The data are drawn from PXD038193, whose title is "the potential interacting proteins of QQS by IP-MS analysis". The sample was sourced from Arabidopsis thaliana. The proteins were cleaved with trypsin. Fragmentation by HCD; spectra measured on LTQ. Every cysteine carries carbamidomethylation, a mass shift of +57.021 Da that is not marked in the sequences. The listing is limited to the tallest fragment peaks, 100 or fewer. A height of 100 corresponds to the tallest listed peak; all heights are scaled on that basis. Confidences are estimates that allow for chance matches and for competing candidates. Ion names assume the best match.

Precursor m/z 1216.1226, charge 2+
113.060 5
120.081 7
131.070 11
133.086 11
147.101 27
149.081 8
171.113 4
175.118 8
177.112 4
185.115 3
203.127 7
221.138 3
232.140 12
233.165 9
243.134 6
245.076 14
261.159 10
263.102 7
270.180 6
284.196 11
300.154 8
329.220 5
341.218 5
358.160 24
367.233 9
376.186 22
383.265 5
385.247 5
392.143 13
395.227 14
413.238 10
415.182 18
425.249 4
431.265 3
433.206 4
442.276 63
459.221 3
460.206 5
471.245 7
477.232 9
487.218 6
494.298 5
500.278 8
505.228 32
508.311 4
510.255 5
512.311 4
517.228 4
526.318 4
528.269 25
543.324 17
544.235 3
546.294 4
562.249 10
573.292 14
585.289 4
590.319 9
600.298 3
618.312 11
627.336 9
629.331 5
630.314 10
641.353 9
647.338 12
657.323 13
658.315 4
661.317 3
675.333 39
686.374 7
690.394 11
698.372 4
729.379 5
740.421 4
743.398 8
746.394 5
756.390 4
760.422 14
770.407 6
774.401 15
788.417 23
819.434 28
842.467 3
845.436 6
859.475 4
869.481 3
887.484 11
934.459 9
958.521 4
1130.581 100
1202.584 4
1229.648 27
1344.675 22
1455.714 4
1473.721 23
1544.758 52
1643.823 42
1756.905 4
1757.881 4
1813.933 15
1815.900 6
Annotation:
y(1): 175.118
y(2): 232.140
y(4): 442.276
y(5): 543.324
y(6): 690.394
y(7): 819.434
y(8): 934.459
y(10): 1130.581
y(11): 1229.648
y(12): 1344.675
y(13): 1473.721
y(14): 1544.758
y(15): 1643.823
y(16): 1756.905
y(17): 1813.933
b(2): 261.159
b(3): 376.186
b(4): 505.228
b(5): 618.312
b(6): 675.333
b(7): 788.417
b(8): 887.484
b(9): 958.521
b(11): 1202.584
y(4)-17: 425.249
y(13)-18: 1455.714
b(4)-18: 487.218
b(5)-18: 600.298
b(6)-18: 657.323
b(7)-18: 770.407
b(8)-18: 869.481
a(2): 233.165
a(4): 477.232
a(5): 590.319
a(6): 647.338
a(7): 760.422
int. LG: 171.113
int. EL: 243.134
int. DE: 245.076
int. FD: 263.102
int. GIV: 270.180
int. LGI: 284.196
int. ELG: 300.154
int. GIVA: 341.218
int. DEL: 358.160
int. LGIV: 383.265
int. FDE: 392.143
int. ELGI: 413.238
int. DELG: 415.182
imm F: 120.081
Candidates, best first:
1. LFDELGIVAEDVPVDEFTPLGR (confident)
Mods: none
Elemental formula: C111H171N25O36
Calculated mass: 2430.2319 Da
Precursor error: -0.5 ppm
Bond coverage: 18 of 21
Measured neutral mass: 2430.231 Da